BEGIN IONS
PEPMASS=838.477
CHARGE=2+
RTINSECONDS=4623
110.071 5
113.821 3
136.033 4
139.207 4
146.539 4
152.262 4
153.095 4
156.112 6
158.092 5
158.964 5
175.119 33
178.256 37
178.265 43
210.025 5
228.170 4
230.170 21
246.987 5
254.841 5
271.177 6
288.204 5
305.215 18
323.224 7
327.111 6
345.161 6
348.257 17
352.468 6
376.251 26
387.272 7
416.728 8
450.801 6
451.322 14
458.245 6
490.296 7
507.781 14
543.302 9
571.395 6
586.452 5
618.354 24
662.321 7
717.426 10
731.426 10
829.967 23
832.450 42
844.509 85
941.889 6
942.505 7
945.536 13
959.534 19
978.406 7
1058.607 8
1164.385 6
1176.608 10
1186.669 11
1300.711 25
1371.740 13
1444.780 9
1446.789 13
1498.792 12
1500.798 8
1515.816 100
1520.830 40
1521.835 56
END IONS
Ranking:
#1 [TMTpro]-ANQVDIC[Carbamidomethyl]ALVLR (very high, 99%)
Chemical formula: C66[13C]7H127N19[15N]2O21S
Theoretical neutral mass: 1674.9412 Da
Bond coverage: 11 of 11
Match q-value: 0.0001
From protein: Small ribosomal subunit protein uS3m (Mrps24, Q9CQV5)
Position in protein: 114-125
Species: Mus musculus
Measured neutral mass: 1674.939 Da
Order not shown by the fragments: none
Ion assignments: 175.12 [y1] | 288.20 [y2] | 387.27 [y3] | 571.40 [y5] | 731.43 [y6] | 844.51 [y7] | 959.53 [y8] | 1058.61 [y9] | 1186.67 [y10] | 1300.71 [y11] | 376.25 [b1] | 490.30 [b2] | 618.35 [b3] | 717.43 [b4] | 832.45 [b5] | 945.54 [b6] | 1176.61 [b8] | 158.09 [y1-NH3] | 271.18 [y2-NH3] | 942.51 [y8-NH3] | 1371.74 [b10-NH3] | 348.26 [a1] | 829.97 [p-NH3^2] | 345.16 [int IC[Carbamidomethyl]A] | 458.25 [int IC[Carbamidomethyl]AL] | 305.22 [cleaved tag]

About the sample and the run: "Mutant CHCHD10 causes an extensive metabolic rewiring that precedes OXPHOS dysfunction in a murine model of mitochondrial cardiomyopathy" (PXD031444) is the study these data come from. The material is from Mus musculus. Experimental condition: material: heart. Peptides were generated by digestion with trypsin. Measured on Orbitrap Fusion Lumos (HCD).